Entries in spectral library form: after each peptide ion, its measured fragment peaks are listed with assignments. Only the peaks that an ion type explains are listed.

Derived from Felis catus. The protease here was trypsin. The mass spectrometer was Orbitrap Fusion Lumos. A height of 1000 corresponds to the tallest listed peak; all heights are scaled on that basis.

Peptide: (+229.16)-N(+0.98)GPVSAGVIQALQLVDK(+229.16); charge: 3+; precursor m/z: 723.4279
101.071  91 "imm. Q";
228.135  98 "AGV internal";
230.170  611 "cleaved tag";
345.197  155 "b1";
376.277  1000 "y1";
491.304  254 "y2";
590.374  355 "y3";
598.341  96 "b4";
685.374  67 "b5";
703.458  133 "y4";
813.433  316 "b7";
831.514  126 "y5";
912.503  393 "b8";
1015.644  77 "y7";
1025.588  213 "b9";
1224.677  66 "b11"
Match probability: 0.99

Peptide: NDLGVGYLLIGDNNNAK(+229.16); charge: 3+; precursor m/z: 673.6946
136.075  207 "imm. Y";
193.097  89 "GY-28 internal";
202.081  166 "a2";
221.091  178 "GY internal";
230.076  431 "b2";
230.170  518 "cleaved tag";
286.139  93 "DLG internal";
326.133  96 "b3-17";
334.175  276 "GYL internal";
343.160  279 "b3";
376.275  1000 "y1";
400.182  287 "b4";
447.260  112 "GYLL internal";
447.312  893 "y2";
529.277  125 "y8-17^2+";
561.355  385 "y3";
658.374  145 "y4-17";
675.395  122 "y4";
719.335  130 "b7";
789.440  202 "y5";
944.461  427 "y7-17";
961.489  537 "y7";
1057.545  139 "y8-17";
1074.565  130 "y8";
1187.653  124 "y9"
Match probability: 0.99

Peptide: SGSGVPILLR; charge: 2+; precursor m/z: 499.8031
117.065  26 "a2";
145.060  66 "b2";
175.118  81 "y1";
183.148  43 "PI-28 internal";
211.143  47 "PI internal";
214.081  27 "b3-18";
271.103  126 "b4-18";
271.175  18 "y2-17";
288.202  28 "y2";
289.113  79 "b4";
306.215  80 "y5^2+";
324.227  60 "PIL internal";
360.187  91 "a5";
370.171  34 "b5-18";
384.260  23 "y7^2+";
388.182  23 "b5";
401.286  58 "y3";
514.370  35 "y4";
594.396  46 "y5-17";
611.422  1000 "y5";
710.491  31 "y6";
767.511  90 "y7";
854.542  61 "y8"
Match probability: 0.99

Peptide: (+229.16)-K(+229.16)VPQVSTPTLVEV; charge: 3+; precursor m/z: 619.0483
102.055  41 "imm. E";
118.086  47 "y1";
181.097  93 "TP-18 internal";
199.108  61 "TP internal";
229.118  347 "y2-18";
230.170  69 "cleaved tag";
247.129  52 "y2";
294.181  41 "PTL-18 internal";
312.192  43 "PTL internal";
456.308  169 "b4^2+";
505.843  210 "b5^2+";
540.353  161 "b6-18^2+";
549.359  231 "b6^2+";
587.430  49 "b1";
590.877  377 "b7-18^2+";
599.883  812 "b7^2+";
639.402  42 "b8-18^2+";
658.505  34 "a2";
686.498  128 "b2";
689.927  833 "b9-18^2+";
698.932  1000 "b9^2+";
746.469  256 "b10-18^2+";
755.474  197 "b10^2+";
911.607  42 "b4";
1010.678  55 "b5";
1097.707  73 "b6";
1198.754  149 "b7"
Match probability: 0.99